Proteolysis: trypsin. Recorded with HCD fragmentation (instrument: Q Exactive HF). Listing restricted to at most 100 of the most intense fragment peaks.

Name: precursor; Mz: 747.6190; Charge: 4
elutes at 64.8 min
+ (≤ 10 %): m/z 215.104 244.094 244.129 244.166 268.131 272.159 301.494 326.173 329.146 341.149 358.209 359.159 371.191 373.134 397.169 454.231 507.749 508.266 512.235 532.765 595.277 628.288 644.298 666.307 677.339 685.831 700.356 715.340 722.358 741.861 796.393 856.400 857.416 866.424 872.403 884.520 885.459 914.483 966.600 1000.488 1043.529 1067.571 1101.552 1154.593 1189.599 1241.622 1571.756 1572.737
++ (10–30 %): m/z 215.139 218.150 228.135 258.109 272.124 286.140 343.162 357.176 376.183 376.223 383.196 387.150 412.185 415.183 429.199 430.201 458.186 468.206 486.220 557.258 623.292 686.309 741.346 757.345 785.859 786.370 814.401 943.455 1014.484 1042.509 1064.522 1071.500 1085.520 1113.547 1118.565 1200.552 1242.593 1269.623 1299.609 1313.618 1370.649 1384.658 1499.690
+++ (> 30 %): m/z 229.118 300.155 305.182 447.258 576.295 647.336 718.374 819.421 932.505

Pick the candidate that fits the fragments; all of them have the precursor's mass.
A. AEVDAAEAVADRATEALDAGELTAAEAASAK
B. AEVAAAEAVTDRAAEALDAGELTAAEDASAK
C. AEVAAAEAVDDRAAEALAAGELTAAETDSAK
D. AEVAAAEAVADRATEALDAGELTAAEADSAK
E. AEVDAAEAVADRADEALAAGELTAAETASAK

A

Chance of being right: 99%
Assigned peaks:
* 215.104 = internal-VD
* 215.139 = internal-LT
* 218.150 = y2
* 229.118 = internal-EV
* 244.094 = internal-DAG
* 244.129 = internal-TAA
* 258.109 = internal-DAA
* 272.124 = internal-AAE
* 272.159 = a3
* 286.140 = internal-VDA
* 300.155 = b3
* 305.182 = y3
* 343.162 = internal-AAEA
* 357.176 = internal-VDAA
* 358.209 = y4-H2O
* 359.159 = internal-EAAS
* 371.191 = internal-AEAV
* 373.134 = internal-DAGE
* 376.223 = y4
* 387.150 = internal-DAAE
* 397.169 = b4-H2O
* 415.183 = b4
* 429.199 = internal-EALD
* 447.258 = y5
* 468.206 = b5-H2O
* 486.220 = b5
* 557.258 = b6
* 576.295 = y6
* 644.298 = y14-NH3^2
* 647.336 = y7
* 685.831 = b14^2
* 686.309 = b7
* 700.356 = y8-H2O
* 718.374 = y8
* 741.346 = b15-H2O^2
* 757.345 = b8
* 785.859 = b16^2
* 819.421 = y9
* 856.400 = b9
* 914.483 = y10-H2O
* 932.505 = y10
* 1043.529 = y11-H2O
* 1101.552 = y12-NH3
* 1118.565 = y12
* 1189.599 = y13
* 1242.593 = y26-H2O^2
* 1269.623 = b13
* 1370.649 = b14
* 1499.690 = b15